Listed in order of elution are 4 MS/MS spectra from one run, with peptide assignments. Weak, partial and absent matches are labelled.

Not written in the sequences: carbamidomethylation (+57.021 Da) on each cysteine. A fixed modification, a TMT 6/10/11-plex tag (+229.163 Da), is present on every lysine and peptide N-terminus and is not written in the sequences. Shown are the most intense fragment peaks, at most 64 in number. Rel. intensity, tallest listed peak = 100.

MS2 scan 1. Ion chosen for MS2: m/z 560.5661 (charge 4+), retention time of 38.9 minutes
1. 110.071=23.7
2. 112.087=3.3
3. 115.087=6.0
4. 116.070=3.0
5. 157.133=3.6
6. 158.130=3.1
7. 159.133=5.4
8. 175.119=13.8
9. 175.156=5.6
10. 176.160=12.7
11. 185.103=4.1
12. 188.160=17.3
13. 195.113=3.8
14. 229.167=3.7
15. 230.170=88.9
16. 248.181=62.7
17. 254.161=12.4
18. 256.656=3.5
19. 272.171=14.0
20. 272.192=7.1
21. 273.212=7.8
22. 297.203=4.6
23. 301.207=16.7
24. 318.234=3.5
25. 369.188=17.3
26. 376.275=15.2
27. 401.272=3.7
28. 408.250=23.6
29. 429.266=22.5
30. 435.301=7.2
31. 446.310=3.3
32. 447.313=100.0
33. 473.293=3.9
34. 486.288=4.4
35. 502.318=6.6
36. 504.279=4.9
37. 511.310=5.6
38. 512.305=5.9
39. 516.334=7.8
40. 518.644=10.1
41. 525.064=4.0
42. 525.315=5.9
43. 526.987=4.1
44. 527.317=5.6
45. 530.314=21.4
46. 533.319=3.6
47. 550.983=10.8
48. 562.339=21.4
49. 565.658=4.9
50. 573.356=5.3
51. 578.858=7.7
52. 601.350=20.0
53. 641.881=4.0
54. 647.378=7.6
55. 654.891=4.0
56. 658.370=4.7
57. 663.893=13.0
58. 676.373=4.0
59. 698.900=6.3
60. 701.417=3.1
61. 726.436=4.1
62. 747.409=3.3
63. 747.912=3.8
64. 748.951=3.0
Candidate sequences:
#1 AQTAPTKT[Phospho]SPRN[Deamidated]AK, probability 85%
Explained intensity: 54%
Source protein: E3 ubiquitin-protein ligase TRIP12 (TRIP12, Q14669)
Position in protein: 1419-1432
Species: Homo sapiens
Precursor neutral mass: 2238.235 Da
Fragment matches:
1. 110.071=23.7 <?>
2. 112.087=3.3 <imm R-NH3>
3. 115.087=6.0 <?>
4. 116.070=3.0 <?>
5. 157.133=3.6 <?>
6. 158.130=3.1 <?>
7. 159.133=5.4 <?>
8. 175.119=13.8 <?>
9. 175.156=5.6 <?>
10. 176.160=12.7 <?>
11. 185.103=4.1 <?>
12. 188.160=17.3 <?>
13. 195.113=3.8 <?>
14. 229.167=3.7 <?>
15. 230.170=88.9 <cleaved tag>
16. 248.181=62.7 <?>
17. 254.161=12.4 <?>
18. 256.656=3.5 <?>
19. 272.171=14.0 <?>
20. 272.192=7.1 <?>
21. 273.212=7.8 <a_1>
22. 297.203=4.6 <?>
23. 301.207=16.7 <b_1>
24. 318.234=3.5 <?>
25. 369.188=17.3 <int PRN[Deamidated]>
26. 376.275=15.2 <y_1>
27. 401.272=3.7 <a_2>
28. 408.250=23.6 <y_5++>
29. 429.266=22.5 <b_2>
30. 435.301=7.2 <?>
31. 446.310=3.3 <?>
32. 447.313=100.0 <y_2>
33. 473.293=3.9 <?>
34. 486.288=4.4 <?>
35. 502.318=6.6 <a_3>
36. 504.279=4.9 <?>
37. 511.310=5.6 <?>
38. 512.305=5.9 <b_3-H2O>
39. 516.334=7.8 <?>
40. 518.644=10.1 <?>
41. 525.064=4.0 <?>
42. 525.315=5.9 <?>
43. 526.987=4.1 <?>
44. 527.317=5.6 <?>
45. 530.314=21.4 <b_3>
46. 533.319=3.6 <?>
47. 550.983=10.8 <?>
48. 562.339=21.4 <y_3>
49. 565.658=4.9 <?>
50. 573.356=5.3 <a_4>
51. 578.858=7.7 <b_7++>
52. 601.350=20.0 <b_4>
53. 641.881=4.0 <?>
54. 647.378=7.6 <?>
55. 654.891=4.0 <?>
56. 658.370=4.7 <?>
57. 663.893=13.0 <b_9-H3PO4++>
58. 676.373=4.0 <?>
59. 698.900=6.3 <?>
60. 701.417=3.1 <y_4-NH3>
61. 726.436=4.1 <?>
62. 747.409=3.3 <?>
63. 747.912=3.8 <?>
64. 748.951=3.0 <?>

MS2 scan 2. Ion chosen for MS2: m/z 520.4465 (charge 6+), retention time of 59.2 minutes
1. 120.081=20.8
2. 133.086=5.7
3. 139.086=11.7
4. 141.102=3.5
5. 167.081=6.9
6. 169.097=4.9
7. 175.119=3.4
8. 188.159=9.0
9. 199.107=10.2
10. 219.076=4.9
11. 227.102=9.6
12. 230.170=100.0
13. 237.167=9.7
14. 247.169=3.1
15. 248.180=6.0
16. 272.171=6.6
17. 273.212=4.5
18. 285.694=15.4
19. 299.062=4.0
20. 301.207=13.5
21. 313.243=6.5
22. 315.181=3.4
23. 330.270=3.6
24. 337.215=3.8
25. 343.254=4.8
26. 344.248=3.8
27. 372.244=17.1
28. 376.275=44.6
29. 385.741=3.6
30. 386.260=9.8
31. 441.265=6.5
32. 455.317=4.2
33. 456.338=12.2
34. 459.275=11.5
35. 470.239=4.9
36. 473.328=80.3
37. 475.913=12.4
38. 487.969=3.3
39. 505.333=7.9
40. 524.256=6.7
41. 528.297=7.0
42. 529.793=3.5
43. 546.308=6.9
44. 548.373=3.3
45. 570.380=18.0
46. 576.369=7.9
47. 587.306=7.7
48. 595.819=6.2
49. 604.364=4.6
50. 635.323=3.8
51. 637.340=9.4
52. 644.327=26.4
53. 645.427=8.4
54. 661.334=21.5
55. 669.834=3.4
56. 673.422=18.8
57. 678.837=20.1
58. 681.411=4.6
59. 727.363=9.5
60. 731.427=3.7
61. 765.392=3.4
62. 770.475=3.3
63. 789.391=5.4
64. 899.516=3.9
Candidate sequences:
#1 AASSDQLRDNS[Phospho]PPPAFKPEPPK via the M+1 peak, probability 99%
Explained intensity: 76%
Source protein: Tight junction protein 2 (TJP2, Q9UDY2)
Position in protein: 976-997
Species: Homo sapiens
Precursor neutral mass: 3116.635 Da (M+1 peak)
Fragment matches:
1. 120.081=20.8 <imm F>
2. 133.086=5.7 <?>
3. 139.086=11.7 <?>
4. 141.102=3.5 <int PA-CO>
5. 167.081=6.9 <?>
6. 169.097=4.9 <int PA>
7. 175.119=3.4 <?>
8. 188.159=9.0 <?>
9. 199.107=10.2 <int PE-CO>
10. 219.076=4.9 <?>
11. 227.102=9.6 <int PE>
12. 230.170=100.0 <cleaved tag>
13. 237.167=9.7 <y_2++>
14. 247.169=3.1 <?>
15. 248.180=6.0 <?>
16. 272.171=6.6 <?>
17. 273.212=4.5 <a_1>
18. 285.694=15.4 <y_3++>
19. 299.062=4.0 <?>
20. 301.207=13.5 <b_1>
21. 313.243=6.5 <?>
22. 315.181=3.4 <?>
23. 330.270=3.6 <?>
24. 337.215=3.8 <?>
25. 343.254=4.8 <?>
26. 344.248=3.8 <a_2>
27. 372.244=17.1 <b_2>
28. 376.275=44.6 <y_1>
29. 385.741=3.6 <?>
30. 386.260=9.8 <?>
31. 441.265=6.5 <b_3-H2O>
32. 455.317=4.2 <y_2-H2O>
33. 456.338=12.2 <?>
34. 459.275=11.5 <b_3>
35. 470.239=4.9 <?>
36. 473.328=80.3 <y_2>
37. 475.913=12.4 <?>
38. 487.969=3.3 <?>
39. 505.333=7.9 <int FK>
40. 524.256=6.7 <?>
41. 528.297=7.0 <b_4-H2O>
42. 529.793=3.5 <b_8++>
43. 546.308=6.9 <b_4>
44. 548.373=3.3 <?>
45. 570.380=18.0 <y_3>
46. 576.369=7.9 <int AFK>
47. 587.306=7.7 <b_9++>
48. 595.819=6.2 <?>
49. 604.364=4.6 <?>
50. 635.323=3.8 <b_10-H2O++>
51. 637.340=9.4 <?>
52. 644.327=26.4 <b_10++>
53. 645.427=8.4 <?>
54. 661.334=21.5 <b_5>
55. 669.834=3.4 <?>
56. 673.422=18.8 <int PAFK>
57. 678.837=20.1 <b_11-H3PO4++>
58. 681.411=4.6 <y_4-H2O>
59. 727.363=9.5 <b_12-H3PO4++>
60. 731.427=3.7 <int FKPE>
61. 765.392=3.4 <?>
62. 770.475=3.3 <int PPAFK>
63. 789.391=5.4 <b_6>
64. 899.516=3.9 <int PAFKPE>

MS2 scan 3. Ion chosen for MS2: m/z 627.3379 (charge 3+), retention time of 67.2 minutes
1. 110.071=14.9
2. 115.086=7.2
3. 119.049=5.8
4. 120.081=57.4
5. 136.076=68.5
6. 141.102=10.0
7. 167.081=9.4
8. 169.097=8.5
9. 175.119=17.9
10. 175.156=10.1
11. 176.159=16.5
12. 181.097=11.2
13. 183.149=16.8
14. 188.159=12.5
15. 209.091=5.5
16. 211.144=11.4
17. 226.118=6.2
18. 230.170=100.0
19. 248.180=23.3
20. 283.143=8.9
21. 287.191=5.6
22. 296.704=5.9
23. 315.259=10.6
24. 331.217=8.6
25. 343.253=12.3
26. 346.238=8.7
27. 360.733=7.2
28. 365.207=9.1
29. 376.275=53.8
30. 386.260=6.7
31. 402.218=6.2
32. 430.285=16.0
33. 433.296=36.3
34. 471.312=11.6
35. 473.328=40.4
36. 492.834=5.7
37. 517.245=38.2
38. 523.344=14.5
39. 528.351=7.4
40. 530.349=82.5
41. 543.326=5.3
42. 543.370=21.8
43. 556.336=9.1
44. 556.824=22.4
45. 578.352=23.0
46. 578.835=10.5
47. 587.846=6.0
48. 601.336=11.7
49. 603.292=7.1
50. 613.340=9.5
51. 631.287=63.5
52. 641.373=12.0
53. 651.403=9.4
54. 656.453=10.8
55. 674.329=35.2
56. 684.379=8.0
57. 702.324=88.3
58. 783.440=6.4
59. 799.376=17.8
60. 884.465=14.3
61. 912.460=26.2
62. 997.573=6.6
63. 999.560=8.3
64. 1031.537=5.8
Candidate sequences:
#1 GDDNAPLFYQPGK, probability 99%
Explained intensity: 60%
Source protein: E3 ubiquitin-protein ligase UBR5 (UBR5, O95071)
Position in protein: 2498-2510
Species: Homo sapiens
Precursor neutral mass: 1878.992 Da
Fragment matches:
1. 110.071=14.9 <?>
2. 115.086=7.2 <?>
3. 119.049=5.8 <?>
4. 120.081=57.4 <imm F>
5. 136.076=68.5 <imm Y>
6. 141.102=10.0 <int AP-CO>
7. 167.081=9.4 <?>
8. 169.097=8.5 <int AP>
9. 175.119=17.9 <?>
10. 175.156=10.1 <?>
11. 176.159=16.5 <?>
12. 181.097=11.2 <?>
13. 183.149=16.8 <int PL-CO>
14. 188.159=12.5 <?>
15. 209.091=5.5 <?>
16. 211.144=11.4 <int PL>
17. 226.118=6.2 <int QP>
18. 230.170=100.0 <cleaved tag>
19. 248.180=23.3 <?>
20. 283.143=8.9 <?>
21. 287.191=5.6 <b_1>
22. 296.704=5.9 <?>
23. 315.259=10.6 <?>
24. 331.217=8.6 <?>
25. 343.253=12.3 <?>
26. 346.238=8.7 <?>
27. 360.733=7.2 <?>
28. 365.207=9.1 <?>
29. 376.275=53.8 <y_1>
30. 386.260=6.7 <?>
31. 402.218=6.2 <b_2>
32. 430.285=16.0 <?>
33. 433.296=36.3 <y_2>
34. 471.312=11.6 <?>
35. 473.328=40.4 <?>
36. 492.834=5.7 <?>
37. 517.245=38.2 <b_3>
38. 523.344=14.5 <?>
39. 528.351=7.4 <?>
40. 530.349=82.5 <y_3>
41. 543.326=5.3 <?>
42. 543.370=21.8 <?>
43. 556.336=9.1 <?>
44. 556.824=22.4 <?>
45. 578.352=23.0 <?>
46. 578.835=10.5 <?>
47. 587.846=6.0 <?>
48. 601.336=11.7 <?>
49. 603.292=7.1 <a_4>
50. 613.340=9.5 <?>
51. 631.287=63.5 <b_4>
52. 641.373=12.0 <?>
53. 651.403=9.4 <?>
54. 656.453=10.8 <?>
55. 674.329=35.2 <a_5>
56. 684.379=8.0 <?>
57. 702.324=88.3 <b_5>
58. 783.440=6.4 <?>
59. 799.376=17.8 <b_6>
60. 884.465=14.3 <a_7>
61. 912.460=26.2 <b_7>
62. 997.573=6.6 <?>
63. 999.560=8.3 <?>
64. 1031.537=5.8 <?>

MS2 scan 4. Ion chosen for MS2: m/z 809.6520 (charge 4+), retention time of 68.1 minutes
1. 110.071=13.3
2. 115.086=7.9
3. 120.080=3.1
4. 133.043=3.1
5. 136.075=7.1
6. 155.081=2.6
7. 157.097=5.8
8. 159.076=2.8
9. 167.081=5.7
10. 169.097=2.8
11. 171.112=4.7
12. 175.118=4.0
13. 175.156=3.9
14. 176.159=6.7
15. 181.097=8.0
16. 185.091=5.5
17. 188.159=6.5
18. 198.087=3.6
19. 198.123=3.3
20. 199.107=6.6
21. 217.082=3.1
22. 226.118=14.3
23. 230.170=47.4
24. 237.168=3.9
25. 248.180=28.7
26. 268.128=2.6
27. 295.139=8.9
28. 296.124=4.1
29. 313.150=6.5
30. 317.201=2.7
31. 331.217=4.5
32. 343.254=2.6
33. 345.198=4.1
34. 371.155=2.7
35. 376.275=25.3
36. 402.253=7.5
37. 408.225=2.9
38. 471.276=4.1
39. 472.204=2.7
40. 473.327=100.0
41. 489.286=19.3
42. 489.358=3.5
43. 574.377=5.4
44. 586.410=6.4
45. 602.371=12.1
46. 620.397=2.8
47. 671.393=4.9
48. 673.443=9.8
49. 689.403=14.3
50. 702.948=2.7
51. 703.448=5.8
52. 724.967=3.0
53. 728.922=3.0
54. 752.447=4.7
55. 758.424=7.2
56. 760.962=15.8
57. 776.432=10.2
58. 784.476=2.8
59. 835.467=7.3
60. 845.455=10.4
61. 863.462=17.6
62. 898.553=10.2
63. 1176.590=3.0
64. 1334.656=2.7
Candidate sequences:
#1 TASISSSPSEGTPTVGSYGCT[Phospho]PQSLPK via the M+1 peak, probability 55%
#2 TASISSSPSEGTPTVGS[Phospho]YGCTPQSLPK via the M+1 peak, probability 15%
#3 TASISSSPSEGTPT[Phospho]VGSYGCTPQSLPK via the M+1 peak, probability 10%
#4 TASISSSPSEGTPTVGSY[Phospho]GCTPQSLPK via the M+1 peak, probability 10%
These differ only in where the modification sits.
Source protein: La-related protein 1 (LARP1, Q6PKG0)
Position in protein: 845-871
Species: Homo sapiens
Precursor neutral mass: 3234.579 Da (M+1 peak)
Fragment matches under the best match:
1. 110.071=13.3 <?>
2. 115.086=7.9 <?>
3. 120.080=3.1 <?>
4. 133.043=3.1 <imm C(cam)>
5. 136.075=7.1 <imm Y>
6. 155.081=2.6 <?>
7. 157.097=5.8 <int VG>
8. 159.076=2.8 <int AS>
9. 167.081=5.7 <int SP-H2O>
10. 169.097=2.8 <?>
11. 171.112=4.7 <int TP-CO>
12. 175.118=4.0 <?>
13. 175.156=3.9 <?>
14. 176.159=6.7 <?>
15. 181.097=8.0 <int TP-H2O>
16. 185.091=5.5 <int SP>
17. 188.159=6.5 <?>
18. 198.087=3.6 <?>
19. 198.123=3.3 <int PQ-CO>
20. 199.107=6.6 <int TP>
21. 217.082=3.1 <int SE>
22. 226.118=14.3 <int PQ>
23. 230.170=47.4 <cleaved tag>
24. 237.168=3.9 <y_2++>
25. 248.180=28.7 <?>
26. 268.128=2.6 <?>
27. 295.139=8.9 <int PQS-H2O>
28. 296.124=4.1 <?>
29. 313.150=6.5 <int PQS>
30. 317.201=2.7 <?>
31. 331.217=4.5 <b_1>
32. 343.254=2.6 <?>
33. 345.198=4.1 <?>
34. 371.155=2.7 <int PSEG>
35. 376.275=25.3 <y_1>
36. 402.253=7.5 <b_2>
37. 408.225=2.9 <?>
38. 471.276=4.1 <b_3-H2O>
39. 472.204=2.7 <int PSEGT>
40. 473.327=100.0 <y_2>
41. 489.286=19.3 <b_3>
42. 489.358=3.5 <?>
43. 574.377=5.4 <a_4>
44. 586.410=6.4 <y_3>
45. 602.371=12.1 <b_4>
46. 620.397=2.8 <?>
47. 671.393=4.9 <b_5-H2O>
48. 673.443=9.8 <y_4>
49. 689.403=14.3 <b_5>
50. 702.948=2.7 <?>
51. 703.448=5.8 <?>
52. 724.967=3.0 <?>
53. 728.922=3.0 <?>
54. 752.447=4.7 <?>
55. 758.424=7.2 <b_6-H2O>
56. 760.962=15.8 <?>
57. 776.432=10.2 <b_6>
58. 784.476=2.8 <y_5-NH3>
59. 835.467=7.3 <a_7>
60. 845.455=10.4 <b_7-H2O>
61. 863.462=17.6 <b_7>
62. 898.553=10.2 <y_6>
63. 1176.590=3.0 <b_10>
64. 1334.656=2.7 <b_12>

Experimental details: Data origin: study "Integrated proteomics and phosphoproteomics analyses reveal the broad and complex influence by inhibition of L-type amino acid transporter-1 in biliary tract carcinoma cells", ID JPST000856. Species of origin: Homo sapiens. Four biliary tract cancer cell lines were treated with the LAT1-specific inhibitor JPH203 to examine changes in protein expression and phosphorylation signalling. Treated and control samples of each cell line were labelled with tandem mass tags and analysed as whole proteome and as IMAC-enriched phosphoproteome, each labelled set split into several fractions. Sample details: strain: KKU-213; material: biliary tract cancer cells; extract: IMAC phosphopeptide enrichment. The peptides come from proteins digested with trypsin. The data come from Q Exactive.